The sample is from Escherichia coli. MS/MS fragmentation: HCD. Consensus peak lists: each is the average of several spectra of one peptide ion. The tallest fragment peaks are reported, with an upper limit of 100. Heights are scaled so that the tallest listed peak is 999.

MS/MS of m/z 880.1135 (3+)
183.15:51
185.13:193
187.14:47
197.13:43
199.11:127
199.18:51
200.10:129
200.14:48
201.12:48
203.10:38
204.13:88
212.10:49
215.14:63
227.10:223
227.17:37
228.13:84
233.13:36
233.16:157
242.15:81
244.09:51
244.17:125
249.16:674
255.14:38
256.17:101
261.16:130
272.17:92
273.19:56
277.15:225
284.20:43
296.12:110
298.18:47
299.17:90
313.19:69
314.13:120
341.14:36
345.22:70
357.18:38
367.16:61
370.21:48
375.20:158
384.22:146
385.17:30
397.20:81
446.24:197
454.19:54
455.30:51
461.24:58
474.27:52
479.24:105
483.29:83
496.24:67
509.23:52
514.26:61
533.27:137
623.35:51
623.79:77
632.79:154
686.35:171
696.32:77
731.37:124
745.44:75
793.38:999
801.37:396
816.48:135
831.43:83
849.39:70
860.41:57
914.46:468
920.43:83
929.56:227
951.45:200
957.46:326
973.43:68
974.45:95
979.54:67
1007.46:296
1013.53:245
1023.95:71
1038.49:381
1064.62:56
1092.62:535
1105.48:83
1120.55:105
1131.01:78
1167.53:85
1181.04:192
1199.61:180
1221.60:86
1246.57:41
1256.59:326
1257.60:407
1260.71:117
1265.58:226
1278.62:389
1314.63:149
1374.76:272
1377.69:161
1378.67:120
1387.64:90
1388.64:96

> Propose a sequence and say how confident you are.
IGLNPIHALYPANPESASPYSPSSR
Probability correct: 0.99

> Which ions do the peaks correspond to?
284.20 b3
296.12 int PES-18
314.13 int PES
341.14 int NPE
385.17 int PESA
397.20 y7^2+
446.24 y4
509.23 int PANPE
533.27 y5
623.79 y12-18^2+
632.79 y12^2+
696.32 y6
745.44 b7
793.38 y7
816.48 b8
914.46 b18-18^2+
929.56 b9
951.45 y9
1007.46 y19-17^2+
1038.49 y10
1064.62 a10
1092.62 b10
1167.53 y11
1246.57 y12-18
1260.71 b12
1374.76 b13